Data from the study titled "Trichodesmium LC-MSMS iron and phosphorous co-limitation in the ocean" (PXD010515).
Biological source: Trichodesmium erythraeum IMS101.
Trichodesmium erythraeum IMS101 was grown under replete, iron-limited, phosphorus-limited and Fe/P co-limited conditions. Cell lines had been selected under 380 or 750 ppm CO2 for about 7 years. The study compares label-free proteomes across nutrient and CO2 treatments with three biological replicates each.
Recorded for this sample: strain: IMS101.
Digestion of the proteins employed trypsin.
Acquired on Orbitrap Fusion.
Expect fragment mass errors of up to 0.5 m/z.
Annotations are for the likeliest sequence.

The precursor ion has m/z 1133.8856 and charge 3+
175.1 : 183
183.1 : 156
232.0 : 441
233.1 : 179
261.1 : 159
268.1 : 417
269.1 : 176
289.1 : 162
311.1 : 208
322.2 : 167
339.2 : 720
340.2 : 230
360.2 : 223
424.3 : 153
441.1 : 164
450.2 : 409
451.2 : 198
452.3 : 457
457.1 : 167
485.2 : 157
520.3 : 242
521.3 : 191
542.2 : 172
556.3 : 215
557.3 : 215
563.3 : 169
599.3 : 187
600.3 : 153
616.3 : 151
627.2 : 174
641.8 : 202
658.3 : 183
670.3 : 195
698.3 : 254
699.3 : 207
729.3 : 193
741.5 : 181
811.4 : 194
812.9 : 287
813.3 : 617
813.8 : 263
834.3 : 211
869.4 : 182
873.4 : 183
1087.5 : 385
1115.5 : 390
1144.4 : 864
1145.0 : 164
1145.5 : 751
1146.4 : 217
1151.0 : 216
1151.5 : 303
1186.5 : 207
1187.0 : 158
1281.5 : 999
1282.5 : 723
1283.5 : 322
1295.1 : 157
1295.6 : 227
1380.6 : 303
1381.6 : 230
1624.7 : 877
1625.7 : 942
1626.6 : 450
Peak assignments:
- 175.1: y(1) +R
- 322.2: y(2) +F
- 485.2: y(3) +Y
- 556.3: y(4) +A
- 1087.5: y(9)
- 1144.4: y(10) +G
- 1281.5: y(11) +H
- 1380.6: y(12) +V
- 1624.7: y(14) +PF
- 813.3: y(14) 2+
- 869.4: y(15) 2+ +L
- 1115.5: y(20) 2+
- 1151.0: y(21) 2+ +A
- 1186.5: y(22) 2+ +A
- 1295.6: y(24) 2+ +FA
- 232.0: b(2) +AC(cam)
- 360.2: b(3) +Q
- 457.1: b(4) +P
- 627.2: b(6) +LG
- 698.3: b(7) +A
- 811.4: b(8) +I
- 542.2: a(5)
- 1282.5: y(11) isotope
- 1381.6: y(12) isotope
- 1625.7: y(14) isotope
Proposed sequence: AC(cam)QPLGAIFAAAGFEGTLPFVHGSQGC(cam)VAYFR (confident)
Formula: C155H227N41O42S2
Intensity explained: 49%
Protein match: Nitrogenase molybdenum-iron protein beta chain (nifK, O84930)
Neutral mass: 3398.635 Da
Order not shown by the fragments: A1-C2, L5-G6, F9-A10, G13-T17, P19-F20, S24-V28